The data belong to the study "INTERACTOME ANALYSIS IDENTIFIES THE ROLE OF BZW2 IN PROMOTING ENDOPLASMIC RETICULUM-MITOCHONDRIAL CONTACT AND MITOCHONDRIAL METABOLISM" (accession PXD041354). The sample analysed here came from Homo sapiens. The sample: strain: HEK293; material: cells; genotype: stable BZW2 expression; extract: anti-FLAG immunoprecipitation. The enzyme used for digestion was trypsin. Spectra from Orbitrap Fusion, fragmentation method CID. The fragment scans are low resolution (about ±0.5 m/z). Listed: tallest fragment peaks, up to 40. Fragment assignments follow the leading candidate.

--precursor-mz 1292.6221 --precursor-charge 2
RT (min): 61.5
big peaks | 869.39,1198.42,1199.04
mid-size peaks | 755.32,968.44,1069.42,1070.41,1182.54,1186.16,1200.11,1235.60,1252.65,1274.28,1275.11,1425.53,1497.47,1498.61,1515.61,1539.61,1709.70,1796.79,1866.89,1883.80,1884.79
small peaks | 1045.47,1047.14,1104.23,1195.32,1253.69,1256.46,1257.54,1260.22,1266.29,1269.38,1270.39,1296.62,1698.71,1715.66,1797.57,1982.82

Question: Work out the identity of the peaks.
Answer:
755.32: y7
869.39: y8
968.44: y9
1045.47: b11
1069.42: y10
1070.41: y10 iso1
1182.54: y11
1270.39: b13-H2O
1296.62: y12
1425.53: y13
1498.61: b15-NH3
1515.61: b15
1539.61: y14
1698.71: b17-NH3
1709.70: y16
1715.66: b17
1796.79: y17
1866.89: y18-NH3
1883.80: y18
1884.79: y18 iso1

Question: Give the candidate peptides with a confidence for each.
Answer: GDSTLQVSSGLNENLTVNGGGWNEK[+8.0142]
Certainty: confident, 99%